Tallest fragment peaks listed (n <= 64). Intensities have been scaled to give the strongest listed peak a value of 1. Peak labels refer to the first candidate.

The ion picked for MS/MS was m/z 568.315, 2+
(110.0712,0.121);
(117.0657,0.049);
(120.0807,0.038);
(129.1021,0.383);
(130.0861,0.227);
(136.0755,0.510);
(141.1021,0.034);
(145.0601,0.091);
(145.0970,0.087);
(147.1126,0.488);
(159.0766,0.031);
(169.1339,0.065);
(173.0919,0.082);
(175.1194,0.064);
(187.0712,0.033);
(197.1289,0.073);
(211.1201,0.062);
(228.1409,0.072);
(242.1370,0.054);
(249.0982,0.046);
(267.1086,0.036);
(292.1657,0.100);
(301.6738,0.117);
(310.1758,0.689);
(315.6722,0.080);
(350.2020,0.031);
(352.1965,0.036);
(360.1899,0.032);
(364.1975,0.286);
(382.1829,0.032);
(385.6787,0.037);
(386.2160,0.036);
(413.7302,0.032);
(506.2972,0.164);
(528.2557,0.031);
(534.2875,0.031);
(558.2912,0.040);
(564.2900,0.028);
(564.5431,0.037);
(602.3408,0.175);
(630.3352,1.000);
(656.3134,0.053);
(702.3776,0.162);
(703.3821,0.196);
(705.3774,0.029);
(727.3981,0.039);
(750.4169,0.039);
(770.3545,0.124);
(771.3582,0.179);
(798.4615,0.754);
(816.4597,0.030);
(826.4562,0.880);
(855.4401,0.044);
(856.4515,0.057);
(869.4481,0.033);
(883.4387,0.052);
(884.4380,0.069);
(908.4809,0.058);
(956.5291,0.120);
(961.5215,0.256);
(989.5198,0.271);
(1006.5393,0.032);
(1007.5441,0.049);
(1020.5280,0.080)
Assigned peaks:
  147.1126 y1
  310.1758 y2
  506.2972 y4
  750.4169 y6
  908.4809 y8
  386.2160 b4
  242.1370 b5 2+
  630.3352 b6
  315.6722 b6 2+
  364.1975 b7 2+
  826.4562 b8
  413.7302 b8 2+
  989.5198 b9
  129.1021 y1-H2O
  130.0861 y1-NH3
  292.1657 y2-H2O
  211.1201 b2-NH3
  602.3408 a6
  798.4615 a8
  961.5215 a9
  159.0766 internal AS
  169.1339 internal PV-CO
  197.1289 internal PV
  360.1899 internal PVY
  120.0807 F immonium
  136.0755 Y immonium
Best match: ARASPFPVYK
Assignment confidence: 0.99
Mods: none
Molecular formula: C54H82N14O13
Theoretical neutral mass: 1134.6186 Da
Explained intensity: 73%
Observed mass: 1134.615 Da

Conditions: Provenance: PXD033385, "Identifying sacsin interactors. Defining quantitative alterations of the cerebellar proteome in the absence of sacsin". Organisms in this study: Homo sapiens and Mus musculus. Protein cleavage by trypsin. Tandem mass spectra were obtained by HCD.